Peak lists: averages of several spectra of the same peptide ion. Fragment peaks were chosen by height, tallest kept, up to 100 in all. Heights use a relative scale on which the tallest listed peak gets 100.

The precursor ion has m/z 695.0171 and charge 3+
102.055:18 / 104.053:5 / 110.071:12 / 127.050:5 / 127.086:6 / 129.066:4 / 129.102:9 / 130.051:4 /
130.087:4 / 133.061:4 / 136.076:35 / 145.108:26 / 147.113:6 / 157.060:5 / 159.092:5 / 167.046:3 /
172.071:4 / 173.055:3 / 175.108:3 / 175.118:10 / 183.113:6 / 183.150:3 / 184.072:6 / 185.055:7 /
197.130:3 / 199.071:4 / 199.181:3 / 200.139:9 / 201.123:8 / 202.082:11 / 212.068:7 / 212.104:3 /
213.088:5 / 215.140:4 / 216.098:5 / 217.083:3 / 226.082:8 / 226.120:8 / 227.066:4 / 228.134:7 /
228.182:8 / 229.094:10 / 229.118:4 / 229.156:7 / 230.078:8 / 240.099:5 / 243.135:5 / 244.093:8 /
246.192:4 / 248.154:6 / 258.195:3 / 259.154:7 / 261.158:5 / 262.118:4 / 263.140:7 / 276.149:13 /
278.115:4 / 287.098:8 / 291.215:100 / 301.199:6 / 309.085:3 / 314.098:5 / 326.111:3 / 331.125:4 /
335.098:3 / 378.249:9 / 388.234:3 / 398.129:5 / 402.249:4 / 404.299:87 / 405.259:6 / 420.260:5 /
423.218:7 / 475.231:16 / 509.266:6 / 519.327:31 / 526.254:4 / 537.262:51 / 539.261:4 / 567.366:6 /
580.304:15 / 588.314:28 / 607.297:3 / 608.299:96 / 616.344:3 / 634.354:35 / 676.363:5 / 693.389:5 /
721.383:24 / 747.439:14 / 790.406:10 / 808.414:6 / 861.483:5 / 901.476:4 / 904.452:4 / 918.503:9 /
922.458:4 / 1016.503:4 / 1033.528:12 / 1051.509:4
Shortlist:
  (itraq4)-MFNALSNENGNLDDLK(itraq4) 0.99
Theoretical neutral mass: 2082.0295 Da; Residues the ladder does not order: none
Fragment ions:
- y(1), 291.22
- b(4), 608.30
- y(2), 404.30
- b(3), 537.26
- y(4), 634.35
- y(3), 519.33
- intact tag, 145.11
- b(5), 721.38
- Imm-E, 102.06
- a(4), 580.30
- y(5), 747.44
- b(1), 276.15
- int. SN, 202.08
- b(6)-H2O, 790.41
- y(7), 918.50
- int. NL-CO, 200.14
- int. LS, 201.12
- int. NE-H2O, 226.08
- int. NE, 244.09
- b(2), 423.22
- int. NL, 228.13
- a(1), 248.15
- int. LS-H2O, 183.11
- int. SN-H2O, 184.07
- b(6), 808.41
- a(3), 509.27
- y(6), 861.48
- int. NE-CO, 216.10
- a(5), 693.39
- Imm-M, 104.05
- int. NG, 172.07
- int. LD, 229.12
- int. FN, 262.12
- int. SNE, 331.13
- b(8), 1051.51
- y(15)++, 904.45
- b(7), 922.46
- y(7)-NH3, 901.48
- y(4)-H2O, 616.34

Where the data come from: This one is from Plasmodium falciparum. Fragmented by HCD.